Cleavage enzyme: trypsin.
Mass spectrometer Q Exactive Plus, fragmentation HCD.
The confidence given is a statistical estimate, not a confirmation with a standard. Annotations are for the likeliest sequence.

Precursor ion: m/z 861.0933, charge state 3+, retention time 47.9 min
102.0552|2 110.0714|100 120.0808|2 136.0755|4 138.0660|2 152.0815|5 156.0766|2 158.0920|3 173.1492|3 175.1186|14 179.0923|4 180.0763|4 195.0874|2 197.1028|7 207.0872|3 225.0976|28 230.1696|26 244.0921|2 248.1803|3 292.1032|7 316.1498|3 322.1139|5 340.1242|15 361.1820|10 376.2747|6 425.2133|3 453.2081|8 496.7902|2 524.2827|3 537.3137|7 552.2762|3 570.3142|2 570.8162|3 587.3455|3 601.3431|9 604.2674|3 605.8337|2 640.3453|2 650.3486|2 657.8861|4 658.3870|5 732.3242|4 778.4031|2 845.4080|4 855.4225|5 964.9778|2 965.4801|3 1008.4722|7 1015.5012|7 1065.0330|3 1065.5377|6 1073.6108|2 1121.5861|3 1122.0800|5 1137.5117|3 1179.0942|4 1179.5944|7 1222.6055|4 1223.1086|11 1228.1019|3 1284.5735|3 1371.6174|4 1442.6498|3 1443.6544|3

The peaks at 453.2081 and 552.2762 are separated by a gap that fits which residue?
Here the gap is 99.0681, a match for valine (V) with its residue mass of 99.0684.

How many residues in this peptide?
20 amino acid residues.

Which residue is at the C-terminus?
R (arginine).

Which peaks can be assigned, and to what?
{"102.0552": "Imm-E", "110.0714": "Imm-H", "120.0808": "Imm-F", "136.0755": "Imm-Y", "158.0920": "y1-17", "175.1186": "y1", "197.1028": "a2", "207.0872": "b2-18", "225.0976": "b2", "230.1696": "cleaved tag", "244.0921": "internal NE", "316.1498": "internal SDL", "322.1139": "b3-18", "340.1242": "b3", "361.1820": "y3", "425.2133": "a4", "453.2081": "b4", "496.7902": "b7-18^2", "524.2827": "a5", "552.2762": "b5", "570.3142": "b8^2", "570.8162": "b8^2 M+1", "604.2674": "y5", "605.8337": "b9^2", "640.3453": "b10-18^2", "732.3242": "y6", "778.4031": "b12-18^2", "845.4080": "y7", "855.4225": "p-17^3", "964.9778": "y14^2", "965.4801": "y14^2 M+1", "1008.4722": "y8", "1015.5012": "y15^2", "1065.0330": "y16^2", "1065.5377": "y16^2 M+1", "1121.5861": "y17^2", "1122.0800": "y17^2 M+1", "1137.5117": "y9", "1179.0942": "y18^2", "1179.5944": "y18^2 M+1", "1222.6055": "y19^2", "1223.1086": "y19^2 M+1", "1284.5735": "y10", "1371.6174": "y11", "1442.6498": "y12", "1443.6544": "y12 M+1"}

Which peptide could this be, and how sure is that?
- HSDLVTK[TMT6plex]EASFEYLQNEGER | 99%

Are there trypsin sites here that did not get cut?
Yes: after K7 (1 in all).

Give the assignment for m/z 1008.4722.
The m/z 1008.4722 peak is y8, meaning the last 8 residues (YLQNEGER), charge 1+.